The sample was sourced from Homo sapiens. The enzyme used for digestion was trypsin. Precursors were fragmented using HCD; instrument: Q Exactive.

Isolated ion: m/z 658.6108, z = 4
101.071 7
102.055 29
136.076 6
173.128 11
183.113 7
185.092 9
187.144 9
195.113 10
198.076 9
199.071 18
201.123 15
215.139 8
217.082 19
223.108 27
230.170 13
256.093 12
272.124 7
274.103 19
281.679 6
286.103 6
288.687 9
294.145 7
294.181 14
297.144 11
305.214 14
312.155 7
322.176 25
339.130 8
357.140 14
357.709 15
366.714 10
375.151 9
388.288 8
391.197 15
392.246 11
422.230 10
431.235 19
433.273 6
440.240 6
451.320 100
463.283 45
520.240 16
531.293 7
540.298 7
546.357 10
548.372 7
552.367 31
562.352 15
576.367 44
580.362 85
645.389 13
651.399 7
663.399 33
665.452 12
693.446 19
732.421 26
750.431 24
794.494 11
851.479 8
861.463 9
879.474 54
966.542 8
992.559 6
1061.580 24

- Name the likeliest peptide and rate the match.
  [TMTpro]-SALSSELSLVGDTTGDTLEK[TMTpro] (99%)

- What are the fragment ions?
  immonium E 102.055
internal-LS-28 173.128
internal-LS-18 183.113
internal-TL-28 187.144
internal-SE-18 199.071
internal-LS 201.123
internal-TL 215.139
internal-SE 217.082
internal-GDT-18 256.093
internal-VGD 272.124
internal-GDT 274.103
y2-18(2+) 281.679
tag ion 305.214
internal-GDTT 375.151
b1 392.246
y1 451.320
b2 463.283
a3 548.372
y2-18 562.352
b3 576.367
y2 580.362
b4-18 645.389
b4 663.399
y3 693.446
b5-18 732.421
b5 750.431
y4 794.494
a6 851.479
b6-18 861.463
b6 879.474
y6 966.542
b7 992.559
b8-18 1061.580

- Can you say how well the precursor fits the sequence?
  -0.2 ppm, based on a calculated m/z of 658.6110.

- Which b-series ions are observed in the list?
  b1, b2, b3, b4, b5, b6 and b7.